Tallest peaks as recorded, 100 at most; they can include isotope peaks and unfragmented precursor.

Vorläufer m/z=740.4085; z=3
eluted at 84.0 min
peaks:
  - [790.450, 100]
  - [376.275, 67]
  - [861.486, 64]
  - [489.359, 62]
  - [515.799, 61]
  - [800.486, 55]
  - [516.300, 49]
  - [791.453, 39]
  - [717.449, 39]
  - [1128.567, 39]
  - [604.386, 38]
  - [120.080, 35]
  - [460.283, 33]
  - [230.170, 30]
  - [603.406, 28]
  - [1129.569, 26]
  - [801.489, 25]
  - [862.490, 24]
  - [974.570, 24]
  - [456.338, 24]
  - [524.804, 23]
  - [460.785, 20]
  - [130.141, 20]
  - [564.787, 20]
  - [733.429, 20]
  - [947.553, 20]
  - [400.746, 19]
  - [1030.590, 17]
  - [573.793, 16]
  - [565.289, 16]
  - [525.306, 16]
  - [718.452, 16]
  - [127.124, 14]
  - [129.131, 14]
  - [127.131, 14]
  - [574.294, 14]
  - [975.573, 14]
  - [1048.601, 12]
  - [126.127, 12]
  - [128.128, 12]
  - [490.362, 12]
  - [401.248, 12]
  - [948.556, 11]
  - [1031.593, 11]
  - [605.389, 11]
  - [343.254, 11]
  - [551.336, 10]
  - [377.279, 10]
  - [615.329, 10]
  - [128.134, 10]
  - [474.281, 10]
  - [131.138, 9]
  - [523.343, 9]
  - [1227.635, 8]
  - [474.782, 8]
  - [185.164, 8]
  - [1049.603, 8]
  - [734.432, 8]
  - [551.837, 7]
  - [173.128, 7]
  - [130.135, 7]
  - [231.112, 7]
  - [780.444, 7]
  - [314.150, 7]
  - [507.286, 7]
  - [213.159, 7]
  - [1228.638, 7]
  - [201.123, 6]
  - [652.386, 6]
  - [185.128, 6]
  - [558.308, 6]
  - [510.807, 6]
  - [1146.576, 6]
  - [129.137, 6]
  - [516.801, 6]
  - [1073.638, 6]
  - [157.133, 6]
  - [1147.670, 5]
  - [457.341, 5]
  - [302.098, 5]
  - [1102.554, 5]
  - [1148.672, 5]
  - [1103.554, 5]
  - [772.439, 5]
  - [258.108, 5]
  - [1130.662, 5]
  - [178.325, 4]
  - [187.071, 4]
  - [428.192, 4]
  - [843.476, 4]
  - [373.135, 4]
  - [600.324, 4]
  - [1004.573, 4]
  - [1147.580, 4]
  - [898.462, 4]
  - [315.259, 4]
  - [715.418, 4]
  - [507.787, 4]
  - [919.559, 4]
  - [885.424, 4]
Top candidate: (+229.16)-LLFNT(+79.97)FTVLAGEDLK(+229.16) (very strong)
PTMs: a TMT 6/10/11-plex tag on the N-terminus, phosphorylation on T5 and a TMT 6/10/11-plex tag on K15 | Molecular formula: C95[13C]8H166N19[15N]2O30P | Calculated mass: 2218.2056 Da | Backbone bonds with an ion: 13 of 14 | From protein: Titin (Ttn, A2ASS6) | Taxon: Mus musculus | Observed mass: 2218.204 Da | Residues whose order the peaks leave open: F6-T7
Ion assignments:
120.08,Imm-F
126.13,reporter
127.12,reporter
127.13,reporter
128.13,reporter
128.13,reporter
129.13,reporter
129.14,reporter
130.14,reporter
130.14,reporter
131.14,reporter
157.13,int LA-CO
173.13,int TV-CO
185.13,int LA
185.16,int VL-CO
187.07,int GE
201.12,int TV
213.16,int VL
230.17,whole tag
258.11,int AGE
302.10,int GED
315.26,a1
343.25,b1
373.14,int AGED
376.28,y1
377.28,y1 iso1
456.34,b2
457.34,b2 iso1
489.36,y2
490.36,y2 iso1
603.41,b3
604.39,y3
605.39,y3 iso1
715.42,y4-H2O
717.45,b4
718.45,b4 iso1
733.43,y4
734.43,y4 iso1
772.44,y5-H2O
790.45,y5
791.45,y5 iso1
800.49,b5-H3PO4
801.49,b5-H3PO4 iso1
843.48,y6-H2O
861.49,y6
862.49,y6 iso1
898.46,b5
947.55,b6-H3PO4
948.56,b6-H3PO4 iso1
974.57,y7
975.57,y7 iso1
1048.60,b7-H3PO4
1049.60,b7-H3PO4 iso1
1073.64,y8
1128.57,b7-H2O
1129.57,b7-H2O iso1
1146.58,b7
1147.58,b7 iso1
1147.67,b8-H3PO4
1148.67,b8-H3PO4 iso1
1227.64,b8-H2O
1228.64,b8-H2O iso1

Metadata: Derived from Mus musculus. Tissue proteins extracted, trypsin digested, TMT 10-plex labeled and pooled; acetyl-lysine immunoaffinity enrichment, then TiO2 phosphopeptide enrichment of flow-through; 2D nanoLC-MS/MS on Dionex UltiMate 3000 with Orbitrap Fusion Lumos, MS2 quantification. Experimental condition: strain: C57BL/6J; material: quadriceps muscle; extract: TiO2 phosphopeptide enrichment (acetyl-lysine flow-through); sex: female; mixed groups: young, aged, aged + Corylin, pooled reference. Peptides were produced with trypsin as the protease. Which instrument? Orbitrap Fusion Lumos.